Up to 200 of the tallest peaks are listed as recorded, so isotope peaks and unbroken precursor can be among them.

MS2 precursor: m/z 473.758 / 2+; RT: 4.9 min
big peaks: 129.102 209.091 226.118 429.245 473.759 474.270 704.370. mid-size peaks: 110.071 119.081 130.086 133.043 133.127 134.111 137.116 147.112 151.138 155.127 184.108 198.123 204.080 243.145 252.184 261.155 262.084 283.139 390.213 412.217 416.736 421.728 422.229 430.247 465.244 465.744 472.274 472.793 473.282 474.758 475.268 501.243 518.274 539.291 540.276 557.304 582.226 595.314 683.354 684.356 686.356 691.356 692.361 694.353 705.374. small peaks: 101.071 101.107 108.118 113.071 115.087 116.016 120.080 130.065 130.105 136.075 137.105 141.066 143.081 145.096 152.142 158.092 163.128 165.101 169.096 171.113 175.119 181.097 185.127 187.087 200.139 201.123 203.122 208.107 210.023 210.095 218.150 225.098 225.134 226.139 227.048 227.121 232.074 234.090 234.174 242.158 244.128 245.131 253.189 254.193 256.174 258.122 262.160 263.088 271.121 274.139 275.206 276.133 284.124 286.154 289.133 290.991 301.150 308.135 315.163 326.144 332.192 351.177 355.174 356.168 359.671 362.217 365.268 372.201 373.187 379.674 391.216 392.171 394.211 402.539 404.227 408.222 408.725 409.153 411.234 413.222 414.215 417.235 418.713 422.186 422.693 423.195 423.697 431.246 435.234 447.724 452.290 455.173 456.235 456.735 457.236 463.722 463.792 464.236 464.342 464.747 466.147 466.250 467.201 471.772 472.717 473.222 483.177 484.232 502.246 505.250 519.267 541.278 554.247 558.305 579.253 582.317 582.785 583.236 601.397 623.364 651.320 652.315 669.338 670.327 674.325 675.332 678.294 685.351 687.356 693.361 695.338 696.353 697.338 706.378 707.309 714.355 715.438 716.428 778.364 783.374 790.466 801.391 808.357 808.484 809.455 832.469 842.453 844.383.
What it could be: {"NKFQPANK": 0.99}
Modifications: none | Elemental formula: C42H67N13O12 | Monoisotopic mass: 945.5032 Da | Explained intensity: 45% | Bond coverage: 7 of 7 | Protein match: Pumilio homolog 3 (PUM3, Q15397) | Observed mass: 945.501 Da | Residues whose order the peaks leave open: none
Identified fragments:
  101.07 Imm-Q
  101.11 Imm-K
  120.08 Imm-F
  129.10 y1-H2O+
  130.09 y1-NH3+
  130.11 y1-H2O+ isotope
  147.11 y1+
  225.13 b2-H2O+
  226.12 b2-NH3+
  226.14 b2-H2O+ isotope
  227.12 b2-NH3+ isotope
  243.15 b2+
  244.13 y2-NH3+
  245.13 y2-NH3+ isotope
  261.16 y2+
  262.16 y2+ isotope
  283.14 internal PAN
  315.16 y3-NH3+
  332.19 y3+
  362.22 a3+
  372.20 b3-H2O+
  373.19 b3-NH3+
  390.21 b3+
  391.22 b3+ isotope
  404.23 internal KFQ
  408.22 y7-NH3++
  408.73 y7-NH3++ isotope
  411.23 y4-H2O+
  412.22 y4-NH3+
  413.22 y4-NH3+ isotope
  416.74 y7++
  417.24 y7++ isotope
  429.25 y4+
  430.25 y4+ isotope
  465.24 p-NH3++
  465.74 p-NH3++ isotope
  466.25 p-NH3++ 2nd isotope
  473.76 p++
  501.24 b4-NH3+
  502.25 b4-NH3+ isotope
  518.27 b4+
  540.28 y5-NH3+
  541.28 y5-NH3+ isotope
  557.30 y5+
  558.31 y5+ isotope
  669.34 b6-NH3+
  686.36 b6+
  687.36 b6+ isotope
  704.37 y6+
  705.37 y6+ isotope
  706.38 y6+ 2nd isotope
  783.37 b7-NH3+
  832.47 y7+

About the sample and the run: This sample is of Homo sapiens origin. Experimental condition: extract: whole proteome; method: triplex SILAC (light/medium/heavy), basic reversed-phase fractionation, Q Exactive; silac mix: light lenalidomide 1 uM, medium lenalidomide 10 uM, heavy DMSO; fraction: 11. Enzymatic digestion was performed using trypsin. Fragmentation was carried out by HCD.